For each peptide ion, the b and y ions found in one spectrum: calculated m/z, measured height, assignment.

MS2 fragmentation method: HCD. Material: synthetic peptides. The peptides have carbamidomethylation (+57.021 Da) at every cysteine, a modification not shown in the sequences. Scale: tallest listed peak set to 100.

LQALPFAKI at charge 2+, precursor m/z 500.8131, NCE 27
[
{132.102, 3.1} [y1]
{242.150, 68.3} [b2]
{260.197, 15.1} [y2]
{288.181, 6.1} [y5 2+]
{313.187, 50.8} [b3]
{331.234, 8.8} [y3]
{344.723, 0.7} [y6 2+]
{426.271, 8.5} [b4]
{435.266, 17.7} [b8 2+]
{444.271, 26.9} [y8 2+]
{478.302, 3.2} [y4]
{523.324, 0.6} [b5]
{575.355, 85.1} [y5]
{688.439, 19.7} [y6]
{759.476, 100.0} [y7]
{869.524, 1.6} [b8]
{887.535, 9.8} [y8]
]

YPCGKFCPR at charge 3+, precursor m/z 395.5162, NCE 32
[
{136.589, 0.7} [y2 2+]
{175.119, 12.5} [y1]
{216.605, 0.7} [y3 2+]
{261.123, 3.0} [b2]
{272.172, 36.0} [y2]
{290.139, 1.4} [y4 2+]
{354.187, 7.5} [y5 2+]
{382.697, 12.7} [y6 2+]
{421.154, 0.5} [b3]
{432.202, 37.3} [y3]
{462.713, 100.0} [y7 2+]
{511.239, 33.9} [y8 2+]
{579.271, 82.3} [y4]
{707.366, 14.7} [y5]
{764.387, 67.8} [y6]
{924.418, 40.3} [y7]
]

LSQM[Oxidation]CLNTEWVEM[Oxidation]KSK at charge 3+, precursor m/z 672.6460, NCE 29
[
{147.113, 16.2} [y1]
{201.123, 42.3} [b2]
{234.145, 23.3} [y2]
{255.141, 1.2} [y4 2+]
{319.663, 3.1} [y5 2+]
{329.182, 15.0} [b3]
{362.240, 18.0} [y3]
{369.197, 14.6} [y6 2+]
{462.236, 43.1} [y7 2+]
{476.217, 15.1} [b4]
{509.275, 34.6} [y4]
{526.758, 6.9} [y8 2+]
{577.282, 16.4} [y9 2+]
{634.303, 36.5} [y10 2+]
{636.248, 23.3} [b5]
{638.318, 88.5} [y5]
{690.845, 30.2} [y11 2+]
{737.386, 83.2} [y6]
{749.332, 13.6} [b6]
{770.860, 84.6} [y12 2+]
{844.378, 88.1} [y13 2+]
{863.375, 11.7} [b7]
{891.897, 6.2} [b14 2+]
{908.407, 29.2} [y14 2+]
{923.466, 100.0} [y7]
{935.413, 2.0} [b15 2+]
{951.923, 46.5} [y15 2+]
{964.423, 6.5} [b8]
{1052.508, 25.4} [y8]
{1093.465, 8.6} [b9]
{1153.556, 21.5} [y9]
{1267.599, 18.4} [y10]
{1380.683, 5.1} [y11]
{1540.713, 5.9} [y12]
]

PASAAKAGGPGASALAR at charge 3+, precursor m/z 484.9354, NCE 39
[
{169.097, 40.4} [b2]
{175.119, 46.6} [y1]
{246.156, 5.7} [y2]
{256.129, 11.5} [b3]
{327.166, 7.9} [b4]
{359.240, 5.5} [y3]
{371.714, 9.1} [y8 2+]
{398.203, 7.8} [b5]
{430.277, 9.3} [y4]
{517.309, 32.3} [y5]
{528.301, 24.4} [y12 2+]
{563.820, 6.5} [y13 2+]
{588.346, 13.3} [y6]
{642.855, 8.7} [y15 2+]
{645.368, 34.3} [y7]
{678.373, 5.1} [y16 2+]
{742.421, 34.1} [y8]
{799.442, 22.3} [y9]
{856.464, 81.1} [y10]
{927.501, 100.0} [y11]
{1055.596, 13.7} [y12]
]

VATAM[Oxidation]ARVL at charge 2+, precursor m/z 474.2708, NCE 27
[
{132.102, 4.3} [y1]
{171.113, 47.9} [b2]
{231.170, 3.2} [y2]
{272.160, 12.3} [b3]
{303.176, 6.7} [y5 2+]
{338.694, 11.4} [y6 2+]
{343.198, 2.1} [b4]
{359.189, 2.9} [b7 2+]
{387.271, 6.0} [y3]
{389.218, 24.5} [y7 2+]
{408.723, 2.2} [b8 2+]
{424.737, 7.3} [y8 2+]
{458.309, 27.0} [y4]
{490.233, 1.1} [b5]
{605.344, 55.9} [y5]
{676.381, 48.0} [y6]
{717.371, 5.4} [b7]
{777.429, 100.0} [y7]
{816.440, 1.8} [b8]
{848.466, 38.2} [y8]
]

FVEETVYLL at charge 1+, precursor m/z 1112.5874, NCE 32
[
{245.186, 12.9} [y2]
{247.144, 100.0} [b2]
{376.187, 75.0} [b3]
{408.249, 5.0} [y3]
{505.229, 57.7} [b4]
{606.277, 69.5} [b5]
{705.345, 31.2} [b6]
{868.409, 12.2} [b7]
]

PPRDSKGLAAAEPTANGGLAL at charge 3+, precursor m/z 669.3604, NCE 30
[
{132.102, 24.2} [y1]
{203.139, 33.4} [y2]
{341.188, 2.9} [b6 2+]
{461.759, 4.5} [b9 2+]
{466.241, 4.6} [b4]
{497.277, 3.9} [b10 2+]
{532.796, 4.5} [b11 2+]
{597.317, 23.6} [b12 2+]
{681.368, 2.8} [b6]
{696.367, 11.5} [b14 2+]
{731.886, 21.6} [b15 2+]
{738.389, 2.5} [b7]
{788.908, 8.8} [b16 2+]
{817.418, 7.7} [b17 2+]
{845.929, 100.0} [b18 2+]
{902.471, 31.1} [b19 2+]
{922.510, 2.4} [b9]
{937.990, 9.6} [b20 2+]
{993.548, 2.2} [b10]
{1193.627, 6.4} [b12]
]

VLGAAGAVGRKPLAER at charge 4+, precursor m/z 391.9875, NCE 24
[
{175.119, 3.0} [y1]
{213.160, 18.1} [b2]
{270.181, 1.7} [b3]
{293.171, 5.5} [y5 2+]
{341.218, 0.4} [b4]
{342.545, 2.5} [y9 3+]
{366.224, 3.0} [y10 3+]
{375.199, 2.3} [y3]
{385.232, 11.9} [y11 3+]
{408.911, 41.8} [y12 3+]
{432.590, 15.0} [y13 3+]
{435.269, 0.6} [y7 2+]
{451.597, 100.0} [y14 3+]
{463.780, 21.5} [y8 2+]
{464.277, 11.4} [b15 3+]
{469.277, 0.5} [b6]
{488.283, 1.9} [y4]
{489.291, 31.8} [y15 3+]
{513.314, 28.5} [y9 2+]
{540.314, 0.6} [b7]
{548.833, 19.7} [y10 2+]
{577.344, 87.3} [y11 2+]
{585.336, 6.9} [y5]
{612.862, 86.1} [y12 2+]
{648.381, 13.4} [y13 2+]
{676.891, 33.0} [y14 2+]
{713.430, 0.8} [y6]
{980.600, 0.6} [b11]
]

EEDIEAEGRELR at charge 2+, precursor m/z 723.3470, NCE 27
[
{175.119, 23.9} [y1]
{259.092, 2.8} [b2]
{288.203, 71.2} [y2]
{374.119, 7.9} [b3]
{380.209, 1.4} [y6 2+]
{415.728, 26.9} [y7 2+]
{417.246, 3.5} [y3]
{480.249, 4.9} [y8 2+]
{487.203, 3.5} [b4]
{536.791, 100.0} [y9 2+]
{594.304, 35.1} [y10 2+]
{616.246, 3.9} [b5]
{630.368, 11.8} [y5]
{658.826, 28.2} [y11 2+]
{687.283, 2.7} [b6]
{759.411, 1.6} [y6]
{816.326, 2.6} [b7]
{830.448, 3.4} [y7]
{959.490, 2.2} [y8]
{1029.448, 3.0} [b9]
{1158.491, 33.8} [b10]
{1271.575, 11.6} [b11]
]

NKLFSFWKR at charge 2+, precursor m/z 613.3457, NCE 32
[
{175.119, 25.7} [y1]
{243.145, 31.0} [b2]
{303.214, 3.9} [y2]
{356.229, 27.0} [b3]
{489.293, 4.0} [y3]
{492.277, 3.8} [y7 2+]
{503.298, 6.0} [b4]
{556.324, 10.8} [y8 2+]
{636.362, 7.7} [y4]
{723.394, 31.4} [y5]
{870.462, 100.0} [y6]
{983.546, 89.7} [y7]
{1051.572, 1.9} [b8]
]

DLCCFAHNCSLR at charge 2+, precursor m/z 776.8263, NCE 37
[
{175.119, 40.5} [y1]
{229.118, 34.7} [b2]
{288.203, 4.1} [y2]
{375.235, 14.8} [y3]
{389.149, 31.5} [b3]
{393.687, 16.6} [y6 2+]
{429.206, 4.9} [y7 2+]
{502.740, 2.8} [y8 2+]
{535.266, 27.1} [y4]
{549.180, 2.9} [b4]
{582.755, 10.6} [y9 2+]
{649.309, 65.9} [y5]
{662.771, 16.4} [y10 2+]
{786.368, 100.0} [y6]
{857.405, 93.3} [y7]
{1004.473, 56.7} [y8]
{1018.387, 2.8} [b8]
{1164.504, 50.5} [y9]
{1324.534, 30.9} [y10]
]